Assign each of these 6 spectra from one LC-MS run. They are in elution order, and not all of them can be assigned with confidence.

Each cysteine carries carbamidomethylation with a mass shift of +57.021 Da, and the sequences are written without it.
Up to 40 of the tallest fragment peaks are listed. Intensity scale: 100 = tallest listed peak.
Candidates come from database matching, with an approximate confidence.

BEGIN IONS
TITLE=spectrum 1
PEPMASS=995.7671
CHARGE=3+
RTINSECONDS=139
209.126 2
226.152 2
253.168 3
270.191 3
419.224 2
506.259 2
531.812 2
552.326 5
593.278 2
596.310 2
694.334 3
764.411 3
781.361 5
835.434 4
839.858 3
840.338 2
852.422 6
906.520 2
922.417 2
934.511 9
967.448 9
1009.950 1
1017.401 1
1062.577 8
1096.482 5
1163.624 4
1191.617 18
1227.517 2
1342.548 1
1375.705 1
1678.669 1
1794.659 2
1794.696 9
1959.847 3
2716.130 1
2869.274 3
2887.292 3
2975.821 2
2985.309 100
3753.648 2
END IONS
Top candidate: LRPGQPDAVQEPSTS(ph)DMEDASTSSSGQK
ID confidence: low
Next best: LRPGQPDAVQEPST(ph)SDMEDASTSSSGQK (very low); LRPGQPDAVQEPS(ph)TSDMEDASTSSSGQK (very low)
The fragments leave the site open.
Peak annotations (first sequence): 253.168 -> b(2)-NH3, 270.191 -> b(2), 419.224 -> y(4), 506.259 -> y(5), 552.326 -> b(5), 593.278 -> y(6), 596.310 -> b(11)++, 694.334 -> y(7), 764.411 -> b(7), 781.361 -> y(8), 835.434 -> b(8), 852.422 -> y(9), 906.520 -> a(9), 934.511 -> b(9), 967.448 -> y(10), 1009.950 -> b(18)++, 1017.401 -> y(19)-H2O++, 1062.577 -> b(10), 1096.482 -> y(11), 1163.624 -> a(11), 1191.617 -> b(11), 1227.517 -> y(12), 1342.548 -> y(13), 1375.705 -> b(13), 1794.659 -> y(17), 2716.130 -> y(26)

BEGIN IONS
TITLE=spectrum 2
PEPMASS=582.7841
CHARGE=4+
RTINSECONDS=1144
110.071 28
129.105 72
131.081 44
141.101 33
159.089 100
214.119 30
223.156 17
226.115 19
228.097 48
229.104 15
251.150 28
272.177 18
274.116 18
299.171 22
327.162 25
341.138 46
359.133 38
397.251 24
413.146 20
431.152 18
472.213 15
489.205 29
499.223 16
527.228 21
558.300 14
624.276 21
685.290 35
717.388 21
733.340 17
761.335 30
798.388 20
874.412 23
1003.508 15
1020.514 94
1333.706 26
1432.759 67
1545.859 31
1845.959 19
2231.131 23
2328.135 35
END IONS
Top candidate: S(ph)ASVGDWIVNAKPTSNSHHLK
ID confidence: medium
Next best: SAS(ph)VGDWIVNAKPTSNSHHLK (very low)
The fragments leave the site open.
Peak annotations (first sequence): 110.071 -> immonium H, 159.089 -> immonium W, 214.119 -> int(VN), 223.156 -> int(HL-CO), 228.097 -> b(3)-H3PO4, 251.150 -> int(HL), 327.162 -> b(4)-H3PO4, 359.133 -> int(GDW), 397.251 -> y(3), 499.223 -> b(6)-H3PO4, 558.300 -> p-H3PO4++++, 624.276 -> int(PTSNSH), 685.290 -> b(7)-H3PO4, 717.388 -> y(6)-H2O, 798.388 -> b(8)-H3PO4, 1003.508 -> y(9)-NH3, 1020.514 -> y(9), 1333.706 -> y(12), 1432.759 -> y(13), 1545.859 -> y(14)

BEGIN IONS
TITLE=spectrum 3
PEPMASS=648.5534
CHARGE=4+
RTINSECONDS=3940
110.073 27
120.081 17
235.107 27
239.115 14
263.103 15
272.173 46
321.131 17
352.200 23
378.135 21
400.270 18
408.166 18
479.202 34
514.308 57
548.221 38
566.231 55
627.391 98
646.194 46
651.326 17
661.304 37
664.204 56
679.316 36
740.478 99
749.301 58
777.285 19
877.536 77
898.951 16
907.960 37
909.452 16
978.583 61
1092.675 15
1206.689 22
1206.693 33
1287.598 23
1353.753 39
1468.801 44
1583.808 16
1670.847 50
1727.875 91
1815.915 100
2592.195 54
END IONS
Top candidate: SAS(ph)HNSLSGSDDFDLTHLLNKPR
ID confidence: low
Next best: S(ph)ASHNSLSGSDDFDLTHLLNKPR (low)
The fragments leave the site open.
Peak annotations (first sequence): 110.073 -> immonium H, 120.081 -> immonium F, 235.107 -> int(DF-CO), 239.115 -> int(TH), 263.103 -> int(DF), 272.173 -> y(2), 352.200 -> int(LTH), 400.270 -> y(3), 479.202 -> b(5)-H3PO4, 514.308 -> y(4), 566.231 -> b(6)-H3PO4, 627.391 -> y(5), 646.194 -> b(6)-H2O, 664.204 -> b(6), 679.316 -> b(7)-H3PO4, 740.478 -> y(6), 749.301 -> a(7), 777.285 -> b(7), 877.536 -> y(7), 898.951 -> y(16)-H2O++, 907.960 -> y(16)++, 978.583 -> y(8), 1206.693 -> y(10), 1353.753 -> y(11), 1468.801 -> y(12), 1583.808 -> y(13), 1670.847 -> y(14), 1727.875 -> y(15)

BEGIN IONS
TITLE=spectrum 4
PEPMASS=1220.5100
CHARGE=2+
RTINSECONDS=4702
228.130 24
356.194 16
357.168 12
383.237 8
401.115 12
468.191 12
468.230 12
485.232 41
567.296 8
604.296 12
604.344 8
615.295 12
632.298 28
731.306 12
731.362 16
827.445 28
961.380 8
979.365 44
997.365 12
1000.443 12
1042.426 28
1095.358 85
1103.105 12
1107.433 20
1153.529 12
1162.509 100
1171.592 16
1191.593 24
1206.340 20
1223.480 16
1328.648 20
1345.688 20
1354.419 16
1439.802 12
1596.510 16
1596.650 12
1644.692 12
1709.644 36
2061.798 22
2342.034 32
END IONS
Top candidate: NLEGAFVLNQMQPEHDES(ph)SSQ
ID confidence: very low
Next best: NLEGAFVLNQMQPEHDESS(ph)SQ (very low); NLEGAFVLNQMQPEHDESSS(ph)Q (very low)
The fragments leave the site open.
Peak annotations (first sequence): 228.130 -> b(2), 357.168 -> b(3), 485.232 -> b(5), 632.298 -> b(6), 731.362 -> b(7), 827.445 -> b(8)-NH3, 997.365 -> y(9)-H3PO4, 1042.426 -> y(18)++, 1095.358 -> y(9), 1328.648 -> b(12)-NH3, 1709.644 -> y(14)

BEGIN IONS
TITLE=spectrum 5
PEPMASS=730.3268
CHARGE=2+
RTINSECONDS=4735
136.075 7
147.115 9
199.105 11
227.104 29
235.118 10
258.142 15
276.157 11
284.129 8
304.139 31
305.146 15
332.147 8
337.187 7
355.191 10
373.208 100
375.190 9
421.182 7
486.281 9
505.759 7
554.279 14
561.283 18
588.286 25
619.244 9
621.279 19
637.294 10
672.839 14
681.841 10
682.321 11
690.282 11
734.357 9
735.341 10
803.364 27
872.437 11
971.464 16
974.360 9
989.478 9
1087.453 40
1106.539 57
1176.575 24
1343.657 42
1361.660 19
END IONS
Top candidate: VSS(ph)PHADEAIPEK
ID confidence: high
Molecular formula: C59H95N16O25P
Calculated mass: 1458.6392 Da
Error: -0.1 ppm
Order taken from the database: V1-S3, P4-H5, A6-A9
Peak annotations: 147.115 -> y(1), 227.104 -> int(PE), 235.118 -> int(PH), 258.142 -> y(2)-H2O, 276.157 -> y(2), 355.191 -> y(3)-H2O, 373.208 -> y(3), 421.182 -> int(PHAD), 561.283 -> b(6)-H3PO4, 588.286 -> y(11)-H3PO4++, 872.437 -> y(8), 974.360 -> b(9), 989.478 -> b(10)-H3PO4, 1087.453 -> b(10), 1106.539 -> y(10)

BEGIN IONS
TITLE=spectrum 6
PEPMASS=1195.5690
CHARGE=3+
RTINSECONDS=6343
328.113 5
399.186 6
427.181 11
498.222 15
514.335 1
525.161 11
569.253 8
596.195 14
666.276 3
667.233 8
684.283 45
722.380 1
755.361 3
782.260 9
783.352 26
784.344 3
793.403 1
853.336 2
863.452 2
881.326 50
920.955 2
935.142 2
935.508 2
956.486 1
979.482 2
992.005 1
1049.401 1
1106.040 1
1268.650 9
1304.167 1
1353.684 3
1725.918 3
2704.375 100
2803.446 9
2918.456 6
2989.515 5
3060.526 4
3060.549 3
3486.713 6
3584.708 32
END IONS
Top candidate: (ac)-S(ph)TDVAADVPAPEVEVAADPVVETTAEAAAGDAKPAK
ID confidence: low
Next best: (ac)-ST(ph)DVAADVPAPEVEVAADPVVETTAEAAAGDAKPAK (very low)
The fragments leave the site open.
Peak annotations (first sequence): 328.113 -> b(3)-H3PO4, 427.181 -> b(4)-H3PO4, 498.222 -> b(5)-H3PO4, 514.335 -> y(5), 525.161 -> b(4), 569.253 -> b(6)-H3PO4, 596.195 -> b(5), 667.233 -> b(6), 684.283 -> b(7)-H3PO4, 782.260 -> b(7), 783.352 -> b(8)-H3PO4, 853.336 -> a(8), 863.452 -> y(18)++, 881.326 -> b(8), 920.955 -> y(19)++, 956.486 -> y(20)++, 992.005 -> y(21)++, 1049.401 -> b(10), 1106.040 -> y(23)++, 1268.650 -> y(26)++, 1304.167 -> y(27)++, 1725.918 -> y(18), 2704.375 -> y(28), 2803.446 -> y(29), 2918.456 -> y(30), 2989.515 -> y(31), 3060.526 -> y(32), 3584.708 -> p

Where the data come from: Experimental condition: organism: Hordeum vulgare; material: seed embryo; extract: phosphopeptide enrichment (HAMMOC). The digest was prepared with trypsin. Measured on TripleTOF 5600.